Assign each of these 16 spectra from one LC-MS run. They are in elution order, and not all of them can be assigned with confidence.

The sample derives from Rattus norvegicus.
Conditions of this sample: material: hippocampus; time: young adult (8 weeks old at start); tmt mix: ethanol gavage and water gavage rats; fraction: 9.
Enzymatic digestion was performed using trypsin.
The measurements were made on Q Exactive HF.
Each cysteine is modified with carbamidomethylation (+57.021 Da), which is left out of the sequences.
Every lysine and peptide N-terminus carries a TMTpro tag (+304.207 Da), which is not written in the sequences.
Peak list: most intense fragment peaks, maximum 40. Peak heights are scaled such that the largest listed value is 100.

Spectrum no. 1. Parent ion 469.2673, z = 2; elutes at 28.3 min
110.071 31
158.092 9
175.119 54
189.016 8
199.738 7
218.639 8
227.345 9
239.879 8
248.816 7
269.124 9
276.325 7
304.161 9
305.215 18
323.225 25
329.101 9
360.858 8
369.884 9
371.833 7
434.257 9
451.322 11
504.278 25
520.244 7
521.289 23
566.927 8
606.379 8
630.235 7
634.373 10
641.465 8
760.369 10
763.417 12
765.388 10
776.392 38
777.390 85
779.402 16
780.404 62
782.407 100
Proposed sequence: unidentified

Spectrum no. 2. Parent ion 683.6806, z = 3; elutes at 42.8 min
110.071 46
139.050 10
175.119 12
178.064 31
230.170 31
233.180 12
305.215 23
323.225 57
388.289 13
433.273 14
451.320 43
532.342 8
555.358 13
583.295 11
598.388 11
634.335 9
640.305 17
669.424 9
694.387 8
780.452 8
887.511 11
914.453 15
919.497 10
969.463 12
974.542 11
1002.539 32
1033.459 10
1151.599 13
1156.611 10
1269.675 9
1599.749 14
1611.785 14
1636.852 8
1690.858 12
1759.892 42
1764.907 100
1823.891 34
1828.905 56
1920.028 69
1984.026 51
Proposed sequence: none found

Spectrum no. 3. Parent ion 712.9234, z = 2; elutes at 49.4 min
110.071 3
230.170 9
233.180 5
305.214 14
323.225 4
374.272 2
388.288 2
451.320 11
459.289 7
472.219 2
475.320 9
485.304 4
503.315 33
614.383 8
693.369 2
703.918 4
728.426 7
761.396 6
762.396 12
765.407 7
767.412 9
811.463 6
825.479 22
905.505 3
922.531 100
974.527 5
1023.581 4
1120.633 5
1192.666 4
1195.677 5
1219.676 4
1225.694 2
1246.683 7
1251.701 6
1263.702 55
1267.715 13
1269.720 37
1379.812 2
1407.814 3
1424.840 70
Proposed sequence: unassigned

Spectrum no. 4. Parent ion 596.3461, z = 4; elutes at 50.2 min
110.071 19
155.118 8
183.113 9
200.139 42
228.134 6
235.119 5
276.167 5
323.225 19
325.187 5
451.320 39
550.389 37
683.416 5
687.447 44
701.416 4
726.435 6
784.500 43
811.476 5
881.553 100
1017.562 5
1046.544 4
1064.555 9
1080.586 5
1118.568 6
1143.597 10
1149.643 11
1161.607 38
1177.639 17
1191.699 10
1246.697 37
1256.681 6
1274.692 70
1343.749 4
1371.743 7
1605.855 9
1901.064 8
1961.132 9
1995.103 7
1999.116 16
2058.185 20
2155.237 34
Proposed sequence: NLPPSGTVSSSGIPPHVK (90%)
Modifications: only the fixed ones; Calculated monoisotopic mass: 2381.3564 Da; Share of listed intensity explained: 38%; Cleavages seen: 5 of 17; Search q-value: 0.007
Peaks accounted for:
451.320 → y1
550.389 → y2
687.447 → y3
784.500 → y4
881.553 → y5
110.071 → immonium H

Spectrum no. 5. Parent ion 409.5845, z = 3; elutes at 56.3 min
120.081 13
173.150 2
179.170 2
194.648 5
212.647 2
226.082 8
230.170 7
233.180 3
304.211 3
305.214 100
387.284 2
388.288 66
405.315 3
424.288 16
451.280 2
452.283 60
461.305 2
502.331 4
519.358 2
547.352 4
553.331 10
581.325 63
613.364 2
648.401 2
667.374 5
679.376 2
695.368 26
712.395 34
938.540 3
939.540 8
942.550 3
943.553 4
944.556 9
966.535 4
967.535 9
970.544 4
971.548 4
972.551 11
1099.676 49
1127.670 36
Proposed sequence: none found

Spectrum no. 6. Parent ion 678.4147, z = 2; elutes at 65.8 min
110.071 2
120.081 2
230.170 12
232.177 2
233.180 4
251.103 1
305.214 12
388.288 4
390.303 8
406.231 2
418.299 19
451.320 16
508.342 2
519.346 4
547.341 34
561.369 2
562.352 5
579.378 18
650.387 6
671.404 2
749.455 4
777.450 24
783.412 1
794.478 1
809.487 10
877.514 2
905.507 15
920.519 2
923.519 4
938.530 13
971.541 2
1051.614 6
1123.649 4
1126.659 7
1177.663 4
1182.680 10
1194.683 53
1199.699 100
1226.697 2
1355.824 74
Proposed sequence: LEMVAGK (80%)
Peaks accounted for:
451.320 → y1
508.342 → y2
579.378 → y3
809.487 → y5
938.530 → y6
418.299 → b1
547.341 → b2
777.450 → b4
905.507 → b6
561.369 → y3-H2O
562.352 → y3-NH3
920.519 → y6-H2O
390.303 → a1
519.346 → a2
650.387 → a3
749.455 → a4
877.514 → a6
1355.824 → precursor
305.214 → whole tag

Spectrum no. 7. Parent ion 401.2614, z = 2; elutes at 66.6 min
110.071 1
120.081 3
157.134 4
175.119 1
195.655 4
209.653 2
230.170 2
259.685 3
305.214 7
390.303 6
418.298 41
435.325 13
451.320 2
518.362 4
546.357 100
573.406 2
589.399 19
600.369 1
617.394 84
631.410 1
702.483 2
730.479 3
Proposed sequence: unknown

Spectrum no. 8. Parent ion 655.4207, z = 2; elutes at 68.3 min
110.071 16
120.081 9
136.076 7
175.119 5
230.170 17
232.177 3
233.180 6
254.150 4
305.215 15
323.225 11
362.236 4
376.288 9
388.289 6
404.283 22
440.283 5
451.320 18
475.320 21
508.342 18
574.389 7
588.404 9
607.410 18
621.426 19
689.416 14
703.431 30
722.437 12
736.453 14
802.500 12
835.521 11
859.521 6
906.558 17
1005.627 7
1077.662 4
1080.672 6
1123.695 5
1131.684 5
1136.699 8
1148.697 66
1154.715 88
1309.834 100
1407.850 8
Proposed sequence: VALDVGK (95%)
Modifications: only the fixed ones; Calculated monoisotopic mass: 1308.8262 Da; Share of listed intensity explained: 48%; Cleavages seen: 6 of 6; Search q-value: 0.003
Peaks accounted for:
451.320 → y1
508.342 → y2
607.410 → y3
722.437 → y4
835.521 → y5
906.558 → y6
404.283 → b1
475.320 → b2
588.404 → b3
703.431 → b4
802.500 → b5
859.521 → b6
376.288 → a1
1309.834 → precursor
305.215 → whole tag

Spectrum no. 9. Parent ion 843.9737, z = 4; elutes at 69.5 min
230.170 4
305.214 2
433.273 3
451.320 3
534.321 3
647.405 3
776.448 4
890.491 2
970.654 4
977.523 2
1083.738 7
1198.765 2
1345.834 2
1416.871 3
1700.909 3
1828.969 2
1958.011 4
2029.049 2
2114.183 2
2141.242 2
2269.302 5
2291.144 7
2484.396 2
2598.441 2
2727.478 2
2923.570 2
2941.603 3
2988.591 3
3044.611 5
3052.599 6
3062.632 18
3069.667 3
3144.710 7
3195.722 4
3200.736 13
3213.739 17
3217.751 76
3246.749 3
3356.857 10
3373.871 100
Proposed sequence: unassigned

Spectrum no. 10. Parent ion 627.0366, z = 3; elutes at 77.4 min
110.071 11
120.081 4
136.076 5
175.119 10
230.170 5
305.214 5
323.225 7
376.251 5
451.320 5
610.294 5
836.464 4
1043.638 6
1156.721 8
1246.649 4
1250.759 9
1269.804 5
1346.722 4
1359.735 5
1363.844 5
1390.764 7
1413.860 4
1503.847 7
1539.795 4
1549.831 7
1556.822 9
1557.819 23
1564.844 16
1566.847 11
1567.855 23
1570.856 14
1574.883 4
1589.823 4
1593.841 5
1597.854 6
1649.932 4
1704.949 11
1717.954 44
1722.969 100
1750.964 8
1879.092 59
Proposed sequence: ALSKSMHARNR (60%)
Peaks accounted for:
175.119 → y1
1390.764 → y9
1503.847 → y10
376.251 → b1
1879.092 → precursor
110.071 → immonium H
305.214 → whole tag

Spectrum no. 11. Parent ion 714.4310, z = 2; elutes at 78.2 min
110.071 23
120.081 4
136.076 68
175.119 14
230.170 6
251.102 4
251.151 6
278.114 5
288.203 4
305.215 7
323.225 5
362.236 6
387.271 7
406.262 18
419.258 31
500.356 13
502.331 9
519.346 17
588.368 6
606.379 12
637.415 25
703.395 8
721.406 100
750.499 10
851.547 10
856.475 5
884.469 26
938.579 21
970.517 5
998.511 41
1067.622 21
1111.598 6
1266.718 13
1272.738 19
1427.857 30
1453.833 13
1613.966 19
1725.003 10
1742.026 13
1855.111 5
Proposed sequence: NQLIVHMLR (35%); LEILPAPQSR (15%); TFTLSATLLR picked at isotope +1 (10%)
Peaks accounted for for the first candidate:
175.119 → y1
288.203 → y2
419.258 → b1
1427.857 → precursor
110.071 → immonium H
305.215 → whole tag

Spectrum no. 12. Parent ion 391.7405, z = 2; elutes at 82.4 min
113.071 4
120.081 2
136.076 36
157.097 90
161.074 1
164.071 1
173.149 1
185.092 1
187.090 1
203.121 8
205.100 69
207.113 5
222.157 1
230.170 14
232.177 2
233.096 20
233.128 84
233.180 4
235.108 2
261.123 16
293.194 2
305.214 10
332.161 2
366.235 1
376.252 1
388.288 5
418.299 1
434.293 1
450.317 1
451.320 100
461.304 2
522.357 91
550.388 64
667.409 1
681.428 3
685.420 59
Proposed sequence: not identified

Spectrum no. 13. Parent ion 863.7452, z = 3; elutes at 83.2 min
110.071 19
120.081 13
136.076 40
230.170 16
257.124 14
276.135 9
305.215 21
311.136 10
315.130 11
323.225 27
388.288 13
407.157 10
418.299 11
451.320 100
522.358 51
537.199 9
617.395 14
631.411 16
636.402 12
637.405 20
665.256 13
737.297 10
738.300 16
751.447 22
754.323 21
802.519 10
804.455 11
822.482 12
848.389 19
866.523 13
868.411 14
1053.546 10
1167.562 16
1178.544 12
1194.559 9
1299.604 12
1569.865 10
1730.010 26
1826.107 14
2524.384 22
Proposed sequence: no confident match

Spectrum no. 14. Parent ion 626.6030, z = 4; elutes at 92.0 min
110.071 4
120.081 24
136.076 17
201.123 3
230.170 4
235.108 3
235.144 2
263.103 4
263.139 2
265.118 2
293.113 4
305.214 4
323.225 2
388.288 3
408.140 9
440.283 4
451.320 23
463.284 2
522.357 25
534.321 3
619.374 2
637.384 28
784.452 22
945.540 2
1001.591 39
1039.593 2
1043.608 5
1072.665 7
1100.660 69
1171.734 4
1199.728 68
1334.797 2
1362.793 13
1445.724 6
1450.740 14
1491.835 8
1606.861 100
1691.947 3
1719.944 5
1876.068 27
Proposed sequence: no peptide assigned

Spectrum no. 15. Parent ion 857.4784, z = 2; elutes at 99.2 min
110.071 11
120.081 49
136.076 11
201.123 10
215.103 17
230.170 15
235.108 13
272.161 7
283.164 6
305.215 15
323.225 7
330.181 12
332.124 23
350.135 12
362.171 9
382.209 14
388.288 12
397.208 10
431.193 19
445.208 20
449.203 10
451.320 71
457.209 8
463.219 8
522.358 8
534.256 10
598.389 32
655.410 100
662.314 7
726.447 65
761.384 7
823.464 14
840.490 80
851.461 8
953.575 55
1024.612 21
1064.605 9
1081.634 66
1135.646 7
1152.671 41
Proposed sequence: none found

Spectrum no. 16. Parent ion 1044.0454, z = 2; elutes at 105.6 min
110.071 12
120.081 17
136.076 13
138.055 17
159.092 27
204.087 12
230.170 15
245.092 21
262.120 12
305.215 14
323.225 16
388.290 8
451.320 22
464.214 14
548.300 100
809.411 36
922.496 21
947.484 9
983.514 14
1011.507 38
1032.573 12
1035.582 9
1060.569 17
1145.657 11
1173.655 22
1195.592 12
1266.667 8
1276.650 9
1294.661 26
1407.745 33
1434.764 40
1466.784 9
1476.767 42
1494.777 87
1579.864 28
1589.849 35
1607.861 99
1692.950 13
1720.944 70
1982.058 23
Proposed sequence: none found